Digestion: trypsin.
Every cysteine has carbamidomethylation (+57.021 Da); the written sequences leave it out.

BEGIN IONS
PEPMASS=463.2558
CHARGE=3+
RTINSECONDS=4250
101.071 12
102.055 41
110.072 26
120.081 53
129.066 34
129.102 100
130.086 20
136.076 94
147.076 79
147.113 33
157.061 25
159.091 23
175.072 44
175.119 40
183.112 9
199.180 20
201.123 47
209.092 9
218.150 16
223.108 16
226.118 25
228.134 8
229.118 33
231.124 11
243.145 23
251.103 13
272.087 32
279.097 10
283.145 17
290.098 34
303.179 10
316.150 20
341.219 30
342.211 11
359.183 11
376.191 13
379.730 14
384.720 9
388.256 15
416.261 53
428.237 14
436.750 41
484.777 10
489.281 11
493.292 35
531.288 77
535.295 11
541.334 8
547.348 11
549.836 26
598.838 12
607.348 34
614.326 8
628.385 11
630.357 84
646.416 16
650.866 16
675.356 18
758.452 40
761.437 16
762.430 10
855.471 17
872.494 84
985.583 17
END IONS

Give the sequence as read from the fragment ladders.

Neutral mass 1386.746 Da (precursor m/z 463.2558, 3+).

y ladder from the C-terminus, baseline water + proton = 19.018:
y1 175.119: +156.101 = R
y2 303.179: +128.060 = Q
y3 416.261: +113.082 = L/I
y4 531.288: +115.027 = D
y5 630.357: +99.069 = V
y6 758.452: +128.095 = K
y7 872.494: +114.042 = N
y8 985.583: +113.089 = L/I
Gap from the last y ion to MH+: 402.17 = a gap of unknown composition

Reading from the N-terminal end, the b series starts at a proton (1.007):
b2 175.072: +174.065 = a mass that would fit S + S
b3 290.098: +115.026 = D

From b 290.098, y 985.583 and the neutral mass: 113.08 = L/I

From these steps alone: [174.065 Da]DLLNKVDLQR. L stands for leucine or isoleucine, which have the same mass.

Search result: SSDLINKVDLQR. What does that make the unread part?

The gap of 174.065 is SS, calculated 174.064.
Peptide mass: 1386.747 Da (calculated).

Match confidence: 0.99
Ion assignments: y1 +R at 175.119, y2 +Q at 303.179, y3 +L at 416.261, y4 +D at 531.288, y5 +V at 630.357, y6 +K at 758.452, y6^2 at 379.730, y7 +N at 872.494, y7^2 at 436.750, y8 +I at 985.583, y8^2 at 493.292, y9^2 +L at 549.836, y10^2 +D at 607.348, y11^2 +S at 650.866, b2 +SS at 175.072, b3 +D at 290.098, y7-17 at 855.471, y7-17^2 at 428.237, y8-17^2 at 484.777, y10-17^2 at 598.838, b2-18 at 157.061, b3-18 at 272.087, a2 at 147.076, int(DL-28) at 201.123, int(IN) at 228.134, int(DL) at 229.118, int(NK) at 243.145, int(SDL) at 316.150, int(LIN) at 341.219, int(NKV) at 342.211, immonium Q at 101.071